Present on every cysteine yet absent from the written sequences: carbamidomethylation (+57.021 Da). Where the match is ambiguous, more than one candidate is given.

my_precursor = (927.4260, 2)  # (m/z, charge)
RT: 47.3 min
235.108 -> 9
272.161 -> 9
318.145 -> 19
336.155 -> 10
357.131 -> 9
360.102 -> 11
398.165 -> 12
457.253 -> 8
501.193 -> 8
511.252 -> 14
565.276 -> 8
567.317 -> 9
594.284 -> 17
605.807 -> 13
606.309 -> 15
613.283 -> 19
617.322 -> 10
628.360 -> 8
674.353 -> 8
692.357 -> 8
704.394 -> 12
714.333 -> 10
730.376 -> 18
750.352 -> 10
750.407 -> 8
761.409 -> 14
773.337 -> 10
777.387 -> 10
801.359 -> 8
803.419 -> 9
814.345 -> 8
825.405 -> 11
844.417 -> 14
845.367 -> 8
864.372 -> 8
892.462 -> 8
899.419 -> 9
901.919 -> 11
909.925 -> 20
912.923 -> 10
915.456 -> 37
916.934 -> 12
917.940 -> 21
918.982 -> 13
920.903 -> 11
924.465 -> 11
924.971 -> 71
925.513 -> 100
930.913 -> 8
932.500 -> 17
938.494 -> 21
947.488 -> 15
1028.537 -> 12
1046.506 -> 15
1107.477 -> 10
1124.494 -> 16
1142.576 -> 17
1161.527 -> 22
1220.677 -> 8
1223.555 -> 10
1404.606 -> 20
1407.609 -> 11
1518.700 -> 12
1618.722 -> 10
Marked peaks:
b(6)-18	613.28
b(7)	730.38
y(10)-17	1107.48
y(10)	1124.49
y(11)	1223.56
Shortlist:
* DIESSVVTEDETLDSSK (about even)

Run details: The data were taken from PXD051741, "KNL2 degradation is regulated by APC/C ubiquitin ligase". Source species: Arabidopsis thaliana. The sample: extract: IgG bead affinity purification, in-gel tryptic digest. The proteins underwent trypsin digestion. Instrument | maXis.